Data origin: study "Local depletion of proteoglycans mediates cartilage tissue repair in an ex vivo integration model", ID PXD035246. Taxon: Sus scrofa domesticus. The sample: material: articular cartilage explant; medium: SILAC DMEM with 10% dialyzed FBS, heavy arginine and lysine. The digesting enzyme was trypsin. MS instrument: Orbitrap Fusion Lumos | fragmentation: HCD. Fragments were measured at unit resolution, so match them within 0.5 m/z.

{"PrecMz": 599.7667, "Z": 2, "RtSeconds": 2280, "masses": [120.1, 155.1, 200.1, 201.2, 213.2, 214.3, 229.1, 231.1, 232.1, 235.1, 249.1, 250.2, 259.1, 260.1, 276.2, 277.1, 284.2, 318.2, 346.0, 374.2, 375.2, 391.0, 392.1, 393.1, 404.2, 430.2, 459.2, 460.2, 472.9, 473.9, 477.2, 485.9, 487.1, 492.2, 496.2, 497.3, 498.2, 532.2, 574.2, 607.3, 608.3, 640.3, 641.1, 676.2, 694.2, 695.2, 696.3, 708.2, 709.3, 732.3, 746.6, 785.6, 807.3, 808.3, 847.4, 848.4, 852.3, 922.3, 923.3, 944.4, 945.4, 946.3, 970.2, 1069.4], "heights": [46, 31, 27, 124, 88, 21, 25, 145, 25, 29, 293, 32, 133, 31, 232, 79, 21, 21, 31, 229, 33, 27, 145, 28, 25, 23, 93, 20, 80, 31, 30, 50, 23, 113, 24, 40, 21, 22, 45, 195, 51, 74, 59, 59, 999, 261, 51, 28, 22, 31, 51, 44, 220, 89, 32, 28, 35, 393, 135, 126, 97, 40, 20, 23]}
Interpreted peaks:
276.2: y2 +TR
391.0: y3 +D
492.2: y4 +T
607.3: y5 +D
694.2: y6 +S
807.3: y7 +I
404.2: y7++
922.3: y8 +D
1069.4: y9 +F
277.1: b2 +EF
392.1: b3 +D
808.3: b7
676.2: y6-H2O
574.2: b5-H2O
249.1: a2
477.2: a4
259.1: b2-H2O or y2-NH3
374.2: y3-NH3 or b3-H2O
120.1: immonium F
393.1: b3 iso1
608.3: y5 iso1
695.2: y6 iso1
Best match: EFDISDTDTR
Certainty: secure
Elemental formula: C49H75N13O22
Monoisotopic mass: 1197.5150 Da
Explained intensity: 65%
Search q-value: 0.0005
Observed mass: 1197.519 Da